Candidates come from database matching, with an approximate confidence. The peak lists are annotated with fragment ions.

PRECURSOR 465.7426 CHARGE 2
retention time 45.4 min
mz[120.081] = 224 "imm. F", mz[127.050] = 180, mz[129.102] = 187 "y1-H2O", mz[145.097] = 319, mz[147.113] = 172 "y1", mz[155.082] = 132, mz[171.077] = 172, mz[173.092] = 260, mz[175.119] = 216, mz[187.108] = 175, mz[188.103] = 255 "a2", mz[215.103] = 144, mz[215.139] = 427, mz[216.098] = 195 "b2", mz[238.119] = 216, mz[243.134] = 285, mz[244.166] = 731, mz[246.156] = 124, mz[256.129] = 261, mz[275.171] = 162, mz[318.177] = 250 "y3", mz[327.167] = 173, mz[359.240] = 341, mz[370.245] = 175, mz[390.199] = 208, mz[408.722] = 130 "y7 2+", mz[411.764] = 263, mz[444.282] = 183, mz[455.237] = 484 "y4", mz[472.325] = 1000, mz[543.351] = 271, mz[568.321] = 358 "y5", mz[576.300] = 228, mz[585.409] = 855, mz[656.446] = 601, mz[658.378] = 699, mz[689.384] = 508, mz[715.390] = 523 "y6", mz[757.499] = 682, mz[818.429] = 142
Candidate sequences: {"NTFIHGNK": 0.99}
Monoisotopic mass: 929.4719 Da
Matched intensity: 22%
Backbone bonds with an ion: 6 of 7
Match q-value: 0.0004
From protein: Angiogenin (ANG, P03950)
Protein positions: 67-74
Observed mass: 929.471 Da
Order taken from the database: G6-N7

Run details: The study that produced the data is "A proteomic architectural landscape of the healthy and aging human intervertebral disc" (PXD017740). Sample source (organism): Homo sapiens. Sample conditions: material: intervertebral disc; extract: 4M guanidine hydrochloride extract, tryptic peptides; fraction: high pH reversed-phase fraction 2. Digestion of the proteins employed trypsin. Spectra from Orbitrap Fusion Lumos, fragmentation method HCD.